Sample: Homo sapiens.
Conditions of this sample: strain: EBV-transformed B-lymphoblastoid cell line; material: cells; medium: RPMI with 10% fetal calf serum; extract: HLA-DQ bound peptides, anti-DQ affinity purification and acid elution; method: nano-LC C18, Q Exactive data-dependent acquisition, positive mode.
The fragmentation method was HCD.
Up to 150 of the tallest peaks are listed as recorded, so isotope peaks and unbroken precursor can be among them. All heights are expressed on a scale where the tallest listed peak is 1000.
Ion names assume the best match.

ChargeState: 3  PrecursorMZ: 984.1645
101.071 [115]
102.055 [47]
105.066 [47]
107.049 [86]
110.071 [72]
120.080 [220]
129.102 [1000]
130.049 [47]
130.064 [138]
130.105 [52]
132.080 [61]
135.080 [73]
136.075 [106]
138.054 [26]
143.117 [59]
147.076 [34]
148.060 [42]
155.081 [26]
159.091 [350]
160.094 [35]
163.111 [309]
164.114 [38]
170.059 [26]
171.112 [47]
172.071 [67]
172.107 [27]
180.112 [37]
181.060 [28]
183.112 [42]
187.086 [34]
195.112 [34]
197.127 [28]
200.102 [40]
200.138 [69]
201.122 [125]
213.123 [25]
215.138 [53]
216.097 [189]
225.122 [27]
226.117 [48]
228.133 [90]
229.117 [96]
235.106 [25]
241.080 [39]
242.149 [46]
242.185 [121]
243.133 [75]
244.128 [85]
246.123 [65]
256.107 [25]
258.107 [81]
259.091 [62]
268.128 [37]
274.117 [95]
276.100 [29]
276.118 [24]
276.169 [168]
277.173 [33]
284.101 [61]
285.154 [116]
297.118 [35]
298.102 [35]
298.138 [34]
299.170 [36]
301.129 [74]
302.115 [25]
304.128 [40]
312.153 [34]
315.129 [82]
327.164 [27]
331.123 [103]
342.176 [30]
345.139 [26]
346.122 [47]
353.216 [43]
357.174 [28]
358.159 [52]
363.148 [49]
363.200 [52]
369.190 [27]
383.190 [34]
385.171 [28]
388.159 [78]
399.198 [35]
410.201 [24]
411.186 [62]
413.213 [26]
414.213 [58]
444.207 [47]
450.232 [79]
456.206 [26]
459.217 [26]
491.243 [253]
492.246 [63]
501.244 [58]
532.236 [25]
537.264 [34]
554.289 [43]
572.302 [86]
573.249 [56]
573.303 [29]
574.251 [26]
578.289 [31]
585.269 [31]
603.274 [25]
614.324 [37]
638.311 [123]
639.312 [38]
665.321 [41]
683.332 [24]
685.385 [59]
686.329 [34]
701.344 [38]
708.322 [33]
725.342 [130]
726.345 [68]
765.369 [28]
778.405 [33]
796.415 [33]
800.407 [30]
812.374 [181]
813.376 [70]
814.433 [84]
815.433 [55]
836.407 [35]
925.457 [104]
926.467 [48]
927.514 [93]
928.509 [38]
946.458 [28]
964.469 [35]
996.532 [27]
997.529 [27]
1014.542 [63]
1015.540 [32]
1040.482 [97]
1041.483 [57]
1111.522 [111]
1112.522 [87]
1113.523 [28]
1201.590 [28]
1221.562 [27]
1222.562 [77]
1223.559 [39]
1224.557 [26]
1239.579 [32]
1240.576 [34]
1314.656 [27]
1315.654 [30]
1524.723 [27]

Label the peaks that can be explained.
148.060  y1 +E
276.118  y2 +Q
363.148  y3 +S
491.243  y4 +K
246.123  y4++
638.311  y5 +F
725.342  y6 +S
812.374  y7 +S
925.457  y8 +L
1040.482  y9 +D
1111.522  y10 +A
1239.579  y11 +Q
242.185  b2 +LK
572.302  b5 +SQD
685.385  b6 +L
814.433  b7 +E
927.514  b8 +L
1014.542  b9 +S
1314.656  b11 +WN
130.049  y1-H2O
258.107  y2-H2O
259.091  y2-NH3
345.139  y3-H2O
346.122  y3-NH3
708.322  y6-NH3
1221.562  y11-H2O
1222.562  y11-NH3
554.289  b5-H2O
796.415  b7-H2O
996.532  b9-H2O
285.154  internal LNG
299.170  internal GLQ
315.129  internal QAD
331.123  internal SQD
342.176  internal NLN
357.174  internal QDL
358.159  internal DLE
363.200  internal SFK
388.159  internal SWN
399.198  internal NLNG
413.213  internal NGLQ
414.213  internal WNL
444.207  internal SQDL
450.232  internal SSFK
459.217  internal KSQD
501.244  internal LSWN
101.071  immonium Q
102.055  immonium E
120.080  immonium F
159.091  immonium W
160.094  immonium W isotope
492.246  y4 isotope
573.303  b5 isotope
639.312  y5 isotope
726.345  y6 isotope
813.376  y7 isotope
815.433  b7 isotope
926.467  y8 isotope
928.509  b8 isotope
997.529  b9-H2O isotope
1015.540  b9 isotope
1041.483  y9 isotope
1112.522  y10 isotope
1113.523  y10 2nd isotope
1223.559  y11-NH3 isotope
1224.557  y11-NH3 2nd isotope
1240.576  y11 isotope
1315.654  b11 isotope

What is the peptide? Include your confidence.
1. LKSQDLELSWNLNGLQADLSSFKSQE: 99%

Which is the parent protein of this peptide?
Low affinity immunoglobulin epsilon Fc receptor (FCER2, P06734), residues 102 to 127.

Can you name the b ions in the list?
b2, b5, b6, b7, b8, b9 and b11.

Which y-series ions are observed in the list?
y1, y2, y3, y4, y5, y6, y7, y8, y9, y10 and y11.

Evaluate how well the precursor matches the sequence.
Theoretical m/z = 984.1646, thus error = -0.1 ppm.